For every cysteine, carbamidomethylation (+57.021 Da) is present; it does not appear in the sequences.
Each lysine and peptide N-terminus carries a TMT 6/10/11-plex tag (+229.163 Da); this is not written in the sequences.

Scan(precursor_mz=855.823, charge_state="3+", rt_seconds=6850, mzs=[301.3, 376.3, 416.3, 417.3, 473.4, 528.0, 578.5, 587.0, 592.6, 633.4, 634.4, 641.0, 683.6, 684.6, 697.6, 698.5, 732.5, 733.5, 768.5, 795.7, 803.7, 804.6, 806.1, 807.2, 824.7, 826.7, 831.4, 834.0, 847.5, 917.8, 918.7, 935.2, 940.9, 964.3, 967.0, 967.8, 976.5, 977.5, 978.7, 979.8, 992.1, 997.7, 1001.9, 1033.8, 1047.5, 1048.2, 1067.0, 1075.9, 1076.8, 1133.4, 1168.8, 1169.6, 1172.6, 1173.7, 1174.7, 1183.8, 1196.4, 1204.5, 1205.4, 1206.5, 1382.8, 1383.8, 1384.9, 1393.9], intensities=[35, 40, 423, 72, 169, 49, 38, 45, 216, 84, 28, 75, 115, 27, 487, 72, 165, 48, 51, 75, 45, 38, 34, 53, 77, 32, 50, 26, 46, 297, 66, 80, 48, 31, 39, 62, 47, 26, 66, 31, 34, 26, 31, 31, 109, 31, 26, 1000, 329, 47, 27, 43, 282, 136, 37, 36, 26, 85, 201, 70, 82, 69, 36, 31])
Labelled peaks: 376.3 is y1 | 473.4 is y2 | 633.4 is y3 | 732.5 is y4 | 847.5 is y5 | 976.5 is y6 | 1172.6 is y8 | 587.0 is y8++ | 1382.8 is y10 | 935.2 is y12++ | 1075.9 is y15++ | 1133.4 is y16++ | 301.3 is b1 | 416.3 is b2 | 528.0 is b6++ | 1183.8 is b7 | 592.6 is b7++ | 641.0 is b8++ | 1393.9 is b9 | 795.7 is b11++ | 917.8 is b13++ | 967.0 is b14++ | 1047.5 is b15++ | 697.6 is b9++ or b5 | 417.3 is b2 isotope | 733.5 is y4 isotope | 977.5 is y6 isotope | 1173.7 is y8 isotope | 1383.8 is y10 isotope
Top candidate: ADPAIKEPLPVEDVCPK, almost certain
PTMs: only the fixed ones; Formula: C107[13C]12H196N23[15N]3O33S; Explained intensity: 68%; Bond coverage: 13 of 16; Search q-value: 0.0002; Neutral mass: 2564.447 Da

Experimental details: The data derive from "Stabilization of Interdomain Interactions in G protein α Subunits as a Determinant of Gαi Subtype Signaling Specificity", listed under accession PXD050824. Sample: Homo sapiens. Proteolytic enzyme: trypsin. Tandem mass spectra were obtained on Orbitrap Fusion by means of CID fragmentation. Fragments were measured at unit resolution, so match them within 0.5 m/z.